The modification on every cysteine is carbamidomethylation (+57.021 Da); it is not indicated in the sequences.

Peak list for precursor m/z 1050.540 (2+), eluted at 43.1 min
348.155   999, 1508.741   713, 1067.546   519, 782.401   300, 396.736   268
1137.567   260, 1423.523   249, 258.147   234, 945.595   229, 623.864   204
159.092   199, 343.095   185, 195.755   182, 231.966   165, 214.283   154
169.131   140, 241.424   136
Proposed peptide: TTYLLLEEAGINLETYEK (60%) / other (40%)
Neutral mass: 2099.065 Da
Ion assignments: {"258.147": "y2-H2O", "348.155": "b3-H2O", "782.401": "y6", "1137.567": "y10", "1508.741": "y13"}

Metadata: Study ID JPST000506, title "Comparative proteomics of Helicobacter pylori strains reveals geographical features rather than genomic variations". Protease used: trypsin.